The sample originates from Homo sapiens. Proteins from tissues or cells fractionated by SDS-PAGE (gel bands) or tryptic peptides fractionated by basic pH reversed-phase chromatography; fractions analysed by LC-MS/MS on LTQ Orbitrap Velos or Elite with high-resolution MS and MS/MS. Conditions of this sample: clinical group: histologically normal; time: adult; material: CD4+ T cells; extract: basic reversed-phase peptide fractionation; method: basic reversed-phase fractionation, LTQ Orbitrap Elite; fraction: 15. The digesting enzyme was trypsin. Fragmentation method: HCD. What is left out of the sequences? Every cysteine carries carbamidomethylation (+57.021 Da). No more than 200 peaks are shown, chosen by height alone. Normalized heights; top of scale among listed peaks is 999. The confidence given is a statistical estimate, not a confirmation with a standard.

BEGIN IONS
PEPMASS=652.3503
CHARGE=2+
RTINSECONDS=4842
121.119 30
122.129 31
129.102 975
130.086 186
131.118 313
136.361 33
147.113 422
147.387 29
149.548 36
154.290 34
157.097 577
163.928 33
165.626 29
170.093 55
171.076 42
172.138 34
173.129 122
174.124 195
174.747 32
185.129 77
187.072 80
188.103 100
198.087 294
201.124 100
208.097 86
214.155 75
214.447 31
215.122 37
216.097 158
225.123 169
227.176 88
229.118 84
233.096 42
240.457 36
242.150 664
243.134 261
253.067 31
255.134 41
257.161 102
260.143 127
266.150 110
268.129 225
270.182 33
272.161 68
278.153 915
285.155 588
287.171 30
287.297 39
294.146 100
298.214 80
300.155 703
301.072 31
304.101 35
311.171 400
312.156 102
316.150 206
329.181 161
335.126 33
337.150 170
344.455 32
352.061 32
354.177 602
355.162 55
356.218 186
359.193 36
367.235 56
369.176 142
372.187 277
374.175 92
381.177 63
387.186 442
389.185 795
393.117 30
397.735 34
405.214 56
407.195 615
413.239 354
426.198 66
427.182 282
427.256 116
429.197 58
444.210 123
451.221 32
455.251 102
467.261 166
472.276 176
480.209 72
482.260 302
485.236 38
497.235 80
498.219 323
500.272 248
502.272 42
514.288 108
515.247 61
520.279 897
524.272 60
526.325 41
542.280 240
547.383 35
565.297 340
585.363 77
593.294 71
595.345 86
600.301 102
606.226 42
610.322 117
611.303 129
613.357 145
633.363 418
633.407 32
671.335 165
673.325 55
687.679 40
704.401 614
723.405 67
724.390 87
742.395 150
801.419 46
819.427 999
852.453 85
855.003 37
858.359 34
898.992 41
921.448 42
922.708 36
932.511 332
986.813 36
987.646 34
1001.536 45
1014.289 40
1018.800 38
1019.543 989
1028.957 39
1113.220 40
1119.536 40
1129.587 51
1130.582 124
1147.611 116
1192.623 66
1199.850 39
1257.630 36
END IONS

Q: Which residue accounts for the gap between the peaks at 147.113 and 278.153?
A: A difference of 131.040 is observed; it matches methionine (M), residue mass 131.040.

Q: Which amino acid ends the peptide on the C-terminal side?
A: K (lysine).

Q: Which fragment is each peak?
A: a1 129.10, y1-17 130.09, y1 147.11, b1 157.10, internal SL-28 173.13, internal AL 185.13, internal DA 187.07, internal QS-28 188.10, internal QS-18 198.09, internal SL 201.12, internal QS 216.10, internal LE-18 225.12, internal LL 227.18, internal LD 229.12, internal LE 243.13, a2 257.16, y2-18 260.14, b2-17 268.13, y2 278.15, b2 285.16, internal ALL 298.21, internal LDA 300.16, internal QSL-18 311.17, internal SLD 316.15, internal QSL 329.18, b3-18 354.18, b3-17 355.16, internal LLE 356.22, b3 372.19, internal LEM 374.18, internal SLDA 387.19, y3-18 389.19, y3 407.20, internal LDAL 413.24, internal ALLE 427.26, internal QSLD 444.21, b4-18 467.26, y4-18 502.27, y4 520.28, y10-18^2+ 565.30, b5 600.30, y5 633.36, b6 671.34, y6 704.40, y7-18 801.42, y7 819.43, y8 932.51, y9-18 1001.54, y9 1019.54, y10-18 1129.59, y10-17 1130.58, y10 1147.61

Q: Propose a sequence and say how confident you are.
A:
* [Carbamyl]-LQSLDALLEMK (99%)

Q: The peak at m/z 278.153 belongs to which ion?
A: The peak at m/z 278.153 is the ion y2, which here means the last 2 residues (MK), charge 1+.

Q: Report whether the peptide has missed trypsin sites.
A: No.

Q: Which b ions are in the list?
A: b1, b2, b3, b5 and b6.

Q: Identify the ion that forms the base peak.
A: m/z 819.427 is assigned as y7, that is, the last 7 residues (DALLEMK), charge 1+.